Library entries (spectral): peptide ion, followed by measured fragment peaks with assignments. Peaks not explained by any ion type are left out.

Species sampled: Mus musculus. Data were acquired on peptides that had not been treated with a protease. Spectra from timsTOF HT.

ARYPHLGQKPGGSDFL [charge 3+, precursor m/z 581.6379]
279.169	19	y2+
313.161	13	b5++
369.708	10	b6++
462.248	11	b8++
488.264	9	b4+
575.635	15	precursor-H2O+++
597.324	18	a5+
603.331	9	b11++
625.321	67	b5+
666.351	13	b13-H2O++
675.361	16	b13++
732.871	100	b14++
806.402	38	b15++
Match confidence: near certain, 99%

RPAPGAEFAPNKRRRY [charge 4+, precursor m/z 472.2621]
254.157	6	b2+
325.197	44	b3+
354.209	9	y8+++
403.233	23	y9+++
446.246	13	y10+++
451.279	14	a5+
462.247	5	b5-NH3+
479.272	100	b5+
486.778	10	y7-NH3++
487.280	11	y7-NH3++ iso1
495.292	38	y7++
521.281	20	y13+++
522.297	6	y8-NH3++
522.315	29	a6+
530.811	31	y8++
550.310	61	b6+
577.312	5	y15+++
595.832	24	y9-NH3++
604.346	73	y9++
651.359	16	a7+
659.867	20	y10-H2O++
660.355	15	y10-NH3++
668.865	36	y10++
679.351	48	b7+
704.395	10	y11++
723.894	9	y12-H2O++
724.376	8	y12-NH3++
732.895	13	y12++
781.426	4	y13++
826.427	7	b8+
Match confidence: near certain, 99%

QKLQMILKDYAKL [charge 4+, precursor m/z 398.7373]
239.144	12	b2-H2O+
240.131	39	b2-NH3+
243.167	12	y2-NH3+
260.193	17	y2+
331.232	27	y3+
353.217	73	b3-NH3+
370.244	54	b3+
407.191	15	KDY internal
425.749	21	y7++
477.268	12	y4-NH3+
478.227	29	KDYA internal
480.291	15	b4-H2O+
481.272	39	b4-NH3+
494.292	15	y4+
501.285	12	KLQM internal
591.312	16	y5-H2O+
609.323	100	y5+
611.332	27	b5-H2O+
719.408	23	y6-H2O+
737.419	85	y6+
Match confidence: near certain, 99%